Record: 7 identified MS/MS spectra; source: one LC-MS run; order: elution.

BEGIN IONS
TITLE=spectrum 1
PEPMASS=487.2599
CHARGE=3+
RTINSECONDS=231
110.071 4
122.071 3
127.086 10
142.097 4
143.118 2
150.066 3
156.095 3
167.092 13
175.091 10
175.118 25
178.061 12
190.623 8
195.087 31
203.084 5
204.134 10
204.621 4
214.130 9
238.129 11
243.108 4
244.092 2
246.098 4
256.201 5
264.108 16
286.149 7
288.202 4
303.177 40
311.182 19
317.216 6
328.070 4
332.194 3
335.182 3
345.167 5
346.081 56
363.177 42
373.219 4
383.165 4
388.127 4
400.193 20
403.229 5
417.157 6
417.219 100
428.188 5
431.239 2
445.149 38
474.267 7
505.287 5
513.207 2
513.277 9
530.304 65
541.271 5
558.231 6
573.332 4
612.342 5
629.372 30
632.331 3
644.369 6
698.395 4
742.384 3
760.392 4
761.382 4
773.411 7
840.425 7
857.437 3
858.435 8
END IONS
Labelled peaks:
y1 175.118
b3 311.182
b2 214.130
y8 858.435
y5-H2O++ 286.149
y8-H2O 840.425
b5 505.287
b4++ 204.621
y7 761.382
y3 373.219
b3++ 156.095
First choice: RGPPPPPTASEPTR (0.90)
Elemental formula: C63H102N20O20; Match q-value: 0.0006; Residues whose order the peaks leave open: R1-G2, T8-E11, P12-T13

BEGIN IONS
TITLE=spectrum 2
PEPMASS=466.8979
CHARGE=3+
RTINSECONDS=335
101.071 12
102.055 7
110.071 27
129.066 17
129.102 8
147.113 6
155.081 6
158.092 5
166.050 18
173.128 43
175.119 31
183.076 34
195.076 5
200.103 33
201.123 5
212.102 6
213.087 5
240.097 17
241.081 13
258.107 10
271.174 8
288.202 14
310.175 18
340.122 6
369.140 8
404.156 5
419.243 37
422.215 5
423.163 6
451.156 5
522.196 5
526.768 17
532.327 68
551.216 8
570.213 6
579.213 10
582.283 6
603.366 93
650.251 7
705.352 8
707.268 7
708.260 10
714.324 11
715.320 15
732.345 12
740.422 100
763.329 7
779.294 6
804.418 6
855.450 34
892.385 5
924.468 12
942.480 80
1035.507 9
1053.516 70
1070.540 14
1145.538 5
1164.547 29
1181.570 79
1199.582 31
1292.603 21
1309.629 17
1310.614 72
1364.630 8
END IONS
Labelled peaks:
y6 740.422
y5 603.366
y8 942.480
y10-H2O 1181.570
y11-NH3 1310.614
y9-NH3 1053.516
y4 532.327
y3 419.243
b2-NH3 183.076
y7 855.450
b2 200.103
y10 1199.582
y1 175.119
imm. H 110.071
y9-H2O++ 526.768
internal QE-H2O 240.097
y11-H2O 1309.629
y2 288.202
y9 1070.540
imm. Q 101.071
y8-H2O 924.468
internal QE 258.107
y2-NH3 271.174
imm. E 102.055
b7-NH3 779.294
internal SDH 340.122
y1-NH3 158.092
First choice: AQEQSDHALMLR (0.99)
Elemental formula: C57H95N19O20S; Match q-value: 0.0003; Residues whose order the peaks leave open: A1-Q2

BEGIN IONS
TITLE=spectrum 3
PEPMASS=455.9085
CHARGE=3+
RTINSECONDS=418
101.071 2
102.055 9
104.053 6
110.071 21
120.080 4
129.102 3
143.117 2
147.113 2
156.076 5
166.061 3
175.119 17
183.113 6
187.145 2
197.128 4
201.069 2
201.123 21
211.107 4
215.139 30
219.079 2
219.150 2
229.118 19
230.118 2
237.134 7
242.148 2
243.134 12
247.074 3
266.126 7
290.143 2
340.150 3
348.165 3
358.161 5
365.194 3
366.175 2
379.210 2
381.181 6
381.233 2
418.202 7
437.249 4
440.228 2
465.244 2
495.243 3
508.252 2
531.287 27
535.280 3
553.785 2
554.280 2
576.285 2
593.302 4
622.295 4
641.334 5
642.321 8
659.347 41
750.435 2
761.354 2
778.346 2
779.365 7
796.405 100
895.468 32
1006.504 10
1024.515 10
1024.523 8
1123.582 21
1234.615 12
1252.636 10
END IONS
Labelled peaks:
y6 796.405
y5 659.347
y7 895.468
a2 215.139
y4 531.287
imm. H 110.071
internal EV-CO 201.123
y9 1123.582
internal EV 229.118
y1 175.119
b2 243.134
y10-H2O 1234.615
y10 1252.636
y8-H2O 1006.504
y8 1024.515
imm. E 102.055
y5-NH3 642.321
y3 418.202
internal VH 237.134
internal HQ 266.126
internal EVE 358.161
y5-H2O 641.334
internal EV-H2O 211.107
internal EVE-H2O 340.150
internal VHQ 365.194
internal EVH-H2O 348.165
internal VEVH 465.244
imm. Q 101.071
y9-NH3++ 553.785
y2 290.143
internal QL 242.148
internal EVH 366.175
internal HQL 379.210
First choice: LEVEVHQLQDR (0.99)
Elemental formula: C58H96N18O20; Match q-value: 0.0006; Residues whose order the peaks leave open: none

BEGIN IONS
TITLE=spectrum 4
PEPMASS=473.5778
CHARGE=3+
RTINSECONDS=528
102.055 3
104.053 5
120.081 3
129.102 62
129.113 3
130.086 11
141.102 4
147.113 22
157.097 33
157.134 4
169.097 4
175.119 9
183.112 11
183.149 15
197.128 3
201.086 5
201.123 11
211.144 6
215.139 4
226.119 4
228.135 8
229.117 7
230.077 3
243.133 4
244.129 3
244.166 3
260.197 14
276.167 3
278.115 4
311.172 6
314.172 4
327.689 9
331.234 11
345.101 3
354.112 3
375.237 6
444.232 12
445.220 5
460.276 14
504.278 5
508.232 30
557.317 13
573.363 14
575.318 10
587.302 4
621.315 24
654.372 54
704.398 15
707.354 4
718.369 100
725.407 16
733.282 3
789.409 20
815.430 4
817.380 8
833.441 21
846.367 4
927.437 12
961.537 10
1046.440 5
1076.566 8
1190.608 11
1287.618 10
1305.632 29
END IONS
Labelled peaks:
y1-H2O 129.102
y11 1305.632
y1 147.113
y7 833.441
y6 704.398
y2 260.197
y4 460.276
y5 573.363
a2 201.123
y3 331.234
y10 1190.608
y1-NH3 130.086
y8 961.537
y11-H2O 1287.618
y9 1076.566
b2 229.117
imm. M 104.053
y7-H2O 815.430
y10-NH3++ 587.302
b7 846.367
internal LEA 314.172
internal DND 345.101
imm. E 102.055
First choice: LDNDKEMLEALK (0.99)
Elemental formula: C60H103N15O22S; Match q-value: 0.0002; Residues whose order the peaks leave open: none

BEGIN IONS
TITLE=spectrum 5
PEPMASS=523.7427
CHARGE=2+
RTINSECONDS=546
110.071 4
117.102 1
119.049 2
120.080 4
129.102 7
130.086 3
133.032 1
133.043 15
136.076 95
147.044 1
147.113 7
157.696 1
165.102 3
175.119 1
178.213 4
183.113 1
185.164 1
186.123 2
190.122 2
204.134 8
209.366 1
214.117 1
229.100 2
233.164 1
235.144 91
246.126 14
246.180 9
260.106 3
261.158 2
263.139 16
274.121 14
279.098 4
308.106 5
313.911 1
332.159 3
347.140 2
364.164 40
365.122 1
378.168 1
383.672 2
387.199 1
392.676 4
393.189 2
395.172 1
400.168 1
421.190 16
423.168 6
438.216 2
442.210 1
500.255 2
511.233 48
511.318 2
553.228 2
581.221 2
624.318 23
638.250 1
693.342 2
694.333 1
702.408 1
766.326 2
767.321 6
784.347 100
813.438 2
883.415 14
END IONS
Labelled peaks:
y6 784.347
imm. Y 136.076
a2 235.144
y4 511.233
y3 364.164
y5 624.318
internal C(+57.02)LF 421.190
b2 263.139
imm. C(cam) 133.043
internal C(+57.02)L-CO 246.126
internal C(+57.02)L 274.121
y7 883.415
y2 204.134
y1 147.113
y1-H2O 129.102
y6-NH3 767.321
b3 423.168
internal FC(+57.02) 308.106
imm. F 120.080
y6++ 392.676
y1-NH3 130.086
internal VC(+57.02) 260.106
y3-NH3 347.140
internal C(+57.02)LFC(+57.02) 581.221
y2-H2O 186.123
internal LF 261.158
a3 395.172
y7++ 442.210
internal LF-CO 233.164
First choice: YVC(+57.02)LFC(+57.02)GK (0.99)
Elemental formula: C47H71N11O12S2; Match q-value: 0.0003; Residues whose order the peaks leave open: none

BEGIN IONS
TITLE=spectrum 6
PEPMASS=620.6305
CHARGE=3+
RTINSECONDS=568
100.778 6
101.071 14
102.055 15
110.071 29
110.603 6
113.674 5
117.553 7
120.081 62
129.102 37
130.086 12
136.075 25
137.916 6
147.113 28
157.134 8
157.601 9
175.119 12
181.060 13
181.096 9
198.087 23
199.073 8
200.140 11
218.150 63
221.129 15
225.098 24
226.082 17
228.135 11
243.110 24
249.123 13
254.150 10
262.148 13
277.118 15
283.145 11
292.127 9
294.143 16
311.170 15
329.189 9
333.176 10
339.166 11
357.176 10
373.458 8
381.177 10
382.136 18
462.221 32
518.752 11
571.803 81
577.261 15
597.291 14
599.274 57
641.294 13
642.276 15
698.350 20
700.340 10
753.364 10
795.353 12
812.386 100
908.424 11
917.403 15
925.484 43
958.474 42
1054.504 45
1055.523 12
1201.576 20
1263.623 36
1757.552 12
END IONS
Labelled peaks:
y7 812.386
y2 218.150
imm. F 120.081
y5 599.274
y9 1054.504
y8 925.484
y1-H2O 129.102
y4 462.221
imm. H 110.071
y1 147.113
b2 243.110
b2-H2O 225.098
y10 1201.576
y6 698.350
internal HED 382.136
b2-NH3 226.082
internal TF-CO 221.129
b6-NH3 642.276
imm. E 102.055
b8-H2O 917.403
internal FE 277.118
a1 101.071
b6-H2O 641.294
internal TF 249.123
y7-NH3 795.353
y1-NH3 130.086
internal NL 228.135
b3-NH3 339.166
y2-H2O 200.140
y9-H2O++ 518.752
y3 333.176
internal EIN 357.176
y12-H2O++ 700.340
First choice: QNLSDTFEINVHEDAK (0.99)
Elemental formula: C79H122N22O30; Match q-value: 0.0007; Residues whose order the peaks leave open: Q1-N2, L3-T6

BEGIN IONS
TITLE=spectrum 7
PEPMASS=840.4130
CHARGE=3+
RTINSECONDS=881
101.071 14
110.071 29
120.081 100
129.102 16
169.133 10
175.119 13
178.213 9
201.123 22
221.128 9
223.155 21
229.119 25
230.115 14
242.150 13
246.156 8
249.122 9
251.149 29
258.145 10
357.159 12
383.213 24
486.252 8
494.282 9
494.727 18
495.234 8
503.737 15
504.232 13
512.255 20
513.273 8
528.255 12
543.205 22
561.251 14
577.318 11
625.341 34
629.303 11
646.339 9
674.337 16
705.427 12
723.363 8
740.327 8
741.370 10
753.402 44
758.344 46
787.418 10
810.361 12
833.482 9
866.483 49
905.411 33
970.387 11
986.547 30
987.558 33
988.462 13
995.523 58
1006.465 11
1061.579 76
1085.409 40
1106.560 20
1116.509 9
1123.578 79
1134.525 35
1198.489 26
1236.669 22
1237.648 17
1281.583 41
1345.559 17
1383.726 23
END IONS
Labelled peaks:
imm. F 120.081
y9 1061.579
b10 1085.409
imm. H 110.071
b11 1198.489
b2 229.119
a2 201.123
b10++ 543.205
b12 1345.559
y1-H2O 129.102
imm. Q 101.071
y6 705.427
b8 810.361
internal PMQ 357.159
b9 970.387
y2-NH3 258.145
y7 833.482
First choice: VEAAHC(+57.02)AAC(+57.02)DLFIPMQFGIIQK (0.90)
Elemental formula: C112H175N29O31S3; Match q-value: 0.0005; Residues whose order the peaks leave open: V1-E2, A3-A8, P14-M15, F17-K22

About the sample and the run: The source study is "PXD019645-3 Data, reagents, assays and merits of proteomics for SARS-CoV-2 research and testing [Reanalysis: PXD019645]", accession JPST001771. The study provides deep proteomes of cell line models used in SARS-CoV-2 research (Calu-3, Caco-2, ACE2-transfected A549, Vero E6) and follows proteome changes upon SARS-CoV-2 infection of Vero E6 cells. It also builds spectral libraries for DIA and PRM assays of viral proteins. Sample details: material: cells. Proteins were proteolysed with trypsin. Which instrument? Orbitrap Fusion Lumos.